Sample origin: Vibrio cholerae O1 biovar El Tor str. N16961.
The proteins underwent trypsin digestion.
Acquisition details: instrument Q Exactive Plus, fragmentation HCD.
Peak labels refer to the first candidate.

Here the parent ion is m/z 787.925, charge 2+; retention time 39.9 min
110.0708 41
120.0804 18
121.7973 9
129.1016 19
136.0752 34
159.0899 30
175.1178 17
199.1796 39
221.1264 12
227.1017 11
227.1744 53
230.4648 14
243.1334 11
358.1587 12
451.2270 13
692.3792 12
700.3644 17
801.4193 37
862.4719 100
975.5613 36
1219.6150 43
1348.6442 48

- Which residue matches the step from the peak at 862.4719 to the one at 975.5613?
  A difference of 113.0894 is observed; it matches leucine or isoleucine (L/I), residue mass 113.0841.

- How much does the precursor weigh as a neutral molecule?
  Take the m/z, subtract 1.00728, multiply what remains by 2, and you get 1573.835 Da.

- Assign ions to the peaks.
  m/z 175.12: y1
m/z 451.23: y3
m/z 862.47: y7
m/z 975.56: y8
m/z 1219.62: y10
m/z 227.17: b2
m/z 199.18: a2
m/z 243.13: int(LE)
m/z 358.16: int(LED)
m/z 120.08: immonium F

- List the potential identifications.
  - LLEDELGIQIFER, near certain

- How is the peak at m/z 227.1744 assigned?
  The m/z 227.1744 peak is b2, meaning the first 2 residues (LL), charge 1+.

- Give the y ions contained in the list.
  y1, y3, y7, y8 and y10.

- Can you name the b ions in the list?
  b2.

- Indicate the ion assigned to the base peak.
  Ion y7 is the peak at m/z 862.4719: the last 7 residues (GIQIFER), charge 1+.